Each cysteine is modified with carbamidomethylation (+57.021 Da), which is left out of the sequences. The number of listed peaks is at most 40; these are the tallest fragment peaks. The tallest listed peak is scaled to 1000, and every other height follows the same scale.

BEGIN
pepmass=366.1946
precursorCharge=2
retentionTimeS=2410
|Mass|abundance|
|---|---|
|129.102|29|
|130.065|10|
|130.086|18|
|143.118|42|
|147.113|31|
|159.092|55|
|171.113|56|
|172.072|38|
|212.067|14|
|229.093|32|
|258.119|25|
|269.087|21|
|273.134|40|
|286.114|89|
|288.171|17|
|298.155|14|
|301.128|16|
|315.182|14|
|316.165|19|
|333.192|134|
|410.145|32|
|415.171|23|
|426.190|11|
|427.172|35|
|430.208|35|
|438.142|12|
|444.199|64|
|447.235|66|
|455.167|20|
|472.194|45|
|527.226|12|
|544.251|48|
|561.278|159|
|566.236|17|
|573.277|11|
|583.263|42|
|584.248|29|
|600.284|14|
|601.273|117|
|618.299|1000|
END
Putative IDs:
  LGNNWK (high)
Formula: C33H50N10O9
Mass error: -2.2 ppm
Explained intensity: 84%
Bonds covered: 5 of 5
Organism: Homo sapiens
Neutral mass: 730.375 Da
Marked peaks: y1 at 147.11, y2 at 333.19, y3 at 447.24, y4 at 561.28, y5 at 618.30, b2 at 171.11, y1-H2O at 129.10, y1-NH3 at 130.09, y2-H2O at 315.18, y2-NH3 at 316.17, y3-NH3 at 430.21, y4-NH3 at 544.25, y5-NH3 at 601.27, a2 at 143.12, int(GN) at 172.07, int(NN) at 229.09, int(NW-CO) at 273.13, int(GNN) at 286.11, int(NW) at 301.13, int(NNW) at 415.17, int(GNNW) at 472.19, immonium W at 159.09

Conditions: Species sampled: Homo sapiens. Fragmentation type: HCD.